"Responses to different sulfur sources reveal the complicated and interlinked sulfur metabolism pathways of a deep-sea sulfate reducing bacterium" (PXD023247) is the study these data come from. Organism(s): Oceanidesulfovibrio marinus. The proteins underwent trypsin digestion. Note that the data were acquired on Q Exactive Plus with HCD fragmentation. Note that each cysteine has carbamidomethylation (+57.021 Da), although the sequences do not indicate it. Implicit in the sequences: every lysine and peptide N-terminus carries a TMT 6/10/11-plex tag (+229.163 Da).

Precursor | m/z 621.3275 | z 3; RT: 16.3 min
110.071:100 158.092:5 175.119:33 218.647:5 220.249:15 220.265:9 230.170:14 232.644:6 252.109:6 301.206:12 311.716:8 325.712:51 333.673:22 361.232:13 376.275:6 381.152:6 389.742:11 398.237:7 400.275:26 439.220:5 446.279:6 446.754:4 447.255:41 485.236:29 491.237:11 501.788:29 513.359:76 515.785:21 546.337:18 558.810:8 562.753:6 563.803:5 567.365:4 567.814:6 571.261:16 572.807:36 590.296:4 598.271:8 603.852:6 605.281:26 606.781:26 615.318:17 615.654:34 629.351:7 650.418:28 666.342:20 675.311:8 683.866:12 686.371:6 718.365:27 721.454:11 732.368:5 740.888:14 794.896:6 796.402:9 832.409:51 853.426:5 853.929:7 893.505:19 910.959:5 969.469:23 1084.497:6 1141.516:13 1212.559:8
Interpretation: AVLHAGDHNLNCGVR [99%]
Formula: C75[13C]4H129N26[15N]O23S
Bonds covered: 13 of 14
Source protein: DUF3536 domain-containing protein (DQK91_14060, A0A6P1ZH06)
Residues: 581-595
Peptide ends: one end was not made by the enzyme
Residues the ladder does not order: C12-G13
Ions assigned: {"110.07": "H immonium", "158.09": "y1-NH3", "175.12": "y1", "230.17": "tag ion", "252.11": "int(HN)", "301.21": "b1", "325.71": "b4²⁺", "361.23": "b5²⁺", "381.15": "int(HAGD)", "389.74": "b6²⁺", "400.28": "b2", "447.26": "b7²⁺", "485.24": "y8²⁺", "491.24": "y4", "513.36": "b3", "515.79": "b8²⁺", "562.75": "y10-NH3²⁺", "563.80": "b9-H2O²⁺", "571.26": "y10²⁺", "572.81": "b9²⁺", "598.27": "y11-NH3²⁺", "605.28": "y5", "606.78": "y11²⁺", "615.32": "p-H2O³⁺", "615.65": "p-NH3³⁺", "629.35": "b10²⁺", "650.42": "b4", "675.31": "y12²⁺", "686.37": "b11²⁺", "718.37": "y6", "721.45": "b5", "794.90": "b13²⁺", "832.41": "y7", "893.51": "b7", "969.47": "y8", "1084.50": "y9", "1141.52": "y10", "1212.56": "y11"}